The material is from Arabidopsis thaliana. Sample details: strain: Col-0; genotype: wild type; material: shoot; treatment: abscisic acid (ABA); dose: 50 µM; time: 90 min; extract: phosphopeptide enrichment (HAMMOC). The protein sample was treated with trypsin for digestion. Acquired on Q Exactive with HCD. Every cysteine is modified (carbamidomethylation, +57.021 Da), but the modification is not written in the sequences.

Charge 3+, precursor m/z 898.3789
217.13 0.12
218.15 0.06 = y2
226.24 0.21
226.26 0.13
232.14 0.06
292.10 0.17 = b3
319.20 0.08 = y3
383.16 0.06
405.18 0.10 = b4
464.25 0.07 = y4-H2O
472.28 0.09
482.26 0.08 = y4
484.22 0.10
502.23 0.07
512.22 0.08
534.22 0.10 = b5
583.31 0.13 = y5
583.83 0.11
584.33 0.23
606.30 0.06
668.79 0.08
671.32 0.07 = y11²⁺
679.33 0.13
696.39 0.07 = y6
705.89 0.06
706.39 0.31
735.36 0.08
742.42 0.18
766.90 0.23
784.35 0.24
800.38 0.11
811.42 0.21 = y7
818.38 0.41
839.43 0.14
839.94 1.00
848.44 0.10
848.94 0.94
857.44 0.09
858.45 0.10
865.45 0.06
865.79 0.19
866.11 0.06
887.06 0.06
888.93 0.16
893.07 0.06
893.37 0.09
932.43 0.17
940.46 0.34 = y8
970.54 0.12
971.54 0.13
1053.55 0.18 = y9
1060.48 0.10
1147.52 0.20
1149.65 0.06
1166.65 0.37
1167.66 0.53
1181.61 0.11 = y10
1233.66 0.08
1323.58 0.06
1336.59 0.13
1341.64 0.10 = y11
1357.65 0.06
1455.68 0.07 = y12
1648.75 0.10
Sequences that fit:
  GSM[Oxidation]IECEDNWNCQLEDITYTAK - 0.99
Mods: oxidation on M3
Formula: C111H169N29O43S3
Monoisotopic mass: 2692.1091 Da
Error: +2.1 ppm
Share of listed intensity explained: 19%
Backbone bonds with an ion: 14 of 21
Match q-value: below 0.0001
Precursor neutral mass: 2692.115 Da
Stretches of unproven order: G1-M3, C6-W10, A21-K22